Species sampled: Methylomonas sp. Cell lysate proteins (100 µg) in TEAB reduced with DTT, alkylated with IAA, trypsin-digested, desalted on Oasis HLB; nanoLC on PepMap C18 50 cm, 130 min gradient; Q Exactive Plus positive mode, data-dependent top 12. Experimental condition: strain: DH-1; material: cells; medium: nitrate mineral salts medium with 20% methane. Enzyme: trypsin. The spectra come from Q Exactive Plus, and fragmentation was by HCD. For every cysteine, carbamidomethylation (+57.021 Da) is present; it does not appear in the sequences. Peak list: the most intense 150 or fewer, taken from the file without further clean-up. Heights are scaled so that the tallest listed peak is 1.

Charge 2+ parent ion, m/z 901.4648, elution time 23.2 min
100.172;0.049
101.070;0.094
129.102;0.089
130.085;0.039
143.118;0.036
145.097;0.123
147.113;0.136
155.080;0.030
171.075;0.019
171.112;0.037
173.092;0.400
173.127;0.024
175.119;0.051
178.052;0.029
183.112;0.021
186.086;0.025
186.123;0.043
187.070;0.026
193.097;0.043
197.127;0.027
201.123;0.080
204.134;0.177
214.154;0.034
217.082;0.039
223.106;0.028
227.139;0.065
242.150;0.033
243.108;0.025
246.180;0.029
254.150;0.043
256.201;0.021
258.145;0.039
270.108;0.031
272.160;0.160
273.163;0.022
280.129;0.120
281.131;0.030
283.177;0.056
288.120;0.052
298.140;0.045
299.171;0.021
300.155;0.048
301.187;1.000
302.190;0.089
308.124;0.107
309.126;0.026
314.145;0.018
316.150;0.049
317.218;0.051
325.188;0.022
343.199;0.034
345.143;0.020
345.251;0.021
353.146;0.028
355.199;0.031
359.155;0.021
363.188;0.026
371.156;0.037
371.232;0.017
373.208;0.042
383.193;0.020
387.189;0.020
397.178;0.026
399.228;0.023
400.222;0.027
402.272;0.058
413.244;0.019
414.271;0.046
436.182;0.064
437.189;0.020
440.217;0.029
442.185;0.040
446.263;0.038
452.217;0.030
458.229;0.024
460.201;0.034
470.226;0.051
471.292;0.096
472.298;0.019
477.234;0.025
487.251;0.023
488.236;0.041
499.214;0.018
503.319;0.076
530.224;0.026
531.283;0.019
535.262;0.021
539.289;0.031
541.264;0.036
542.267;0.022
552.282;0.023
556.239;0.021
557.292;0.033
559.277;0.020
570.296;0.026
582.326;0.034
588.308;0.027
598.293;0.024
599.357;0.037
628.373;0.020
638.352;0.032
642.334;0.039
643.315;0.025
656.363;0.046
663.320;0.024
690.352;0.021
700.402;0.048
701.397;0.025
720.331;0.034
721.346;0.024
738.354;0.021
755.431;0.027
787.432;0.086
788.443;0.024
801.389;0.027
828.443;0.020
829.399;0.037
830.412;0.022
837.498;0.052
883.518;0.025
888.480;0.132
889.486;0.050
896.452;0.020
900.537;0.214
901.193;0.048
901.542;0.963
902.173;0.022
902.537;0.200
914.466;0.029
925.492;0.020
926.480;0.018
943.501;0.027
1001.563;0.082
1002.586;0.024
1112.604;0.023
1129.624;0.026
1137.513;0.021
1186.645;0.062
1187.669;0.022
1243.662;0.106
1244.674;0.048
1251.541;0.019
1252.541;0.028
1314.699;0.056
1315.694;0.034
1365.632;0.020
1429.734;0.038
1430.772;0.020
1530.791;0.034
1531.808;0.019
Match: TAVTDAGGQLTSTQGLPGK
Est. probability: 99%
Molecular formula: C75H128N22O29
Backbone bonds with an ion: 17 of 18
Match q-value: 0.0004
Peak assignments: 301.187 -> y3, 173.092 -> b2, 204.134 -> y2, 272.160 -> b3, 147.113 -> y1, 888.480 -> y9, 145.097 -> a2, 1243.662 -> y13, 471.292 -> y5, 101.070 -> imm Q, 302.190 -> y3 iso1, 129.102 -> y1-H2O, 787.432 -> y8, 1001.563 -> y10, 201.123 -> int(VT), 1186.645 -> y12, 283.177 -> y3-H2O, 1314.699 -> y14, 288.120 -> int(TDA), 470.226 -> b5-H2O, 889.486 -> y9 iso1, 316.150 -> int(VTD), 1244.674 -> y13 iso1, 700.402 -> y7, 414.271 -> y4, 298.140 -> int(VTD-H2O), 254.150 -> b3-H2O, 186.123 -> y2-H2O, 373.208 -> b4, 488.236 -> b5, 130.085 -> y1-NH3, 217.082 -> int(TD), 1429.734 -> y15, 599.357 -> y6, 171.112 -> int(AV), 541.264 -> b6-H2O, 143.118 -> int(AV-CO), 1315.694 -> y14 iso1, 214.154 -> int(QL-CO), 582.326 -> y6-NH3, 1530.791 -> y16, 343.199 -> int(QLT), 242.150 -> int(QL), 355.199 -> b4-H2O, 270.108 -> int(TDA-H2O), 155.080 -> b2-H2O, 914.466 -> b10, 400.222 -> int(GQLT), 1129.624 -> y11, 187.070 -> int(DA), 243.108 -> int(GGQ), 186.086 -> int(GQ), 173.127 -> int(VT-CO), 1112.604 -> y11-NH3, 273.163 -> b3 iso1, 542.267 -> b6-H2O iso1, 325.188 -> int(GLPG), 299.171 -> int(GQL), 183.112 -> int(VT-H2O), 559.277 -> b6, 896.452 -> b10-H2O, 387.189 -> int(AVTD), 345.143 -> int(TDAG), 472.298 -> y5 iso1, 314.145 -> int(AGGQ)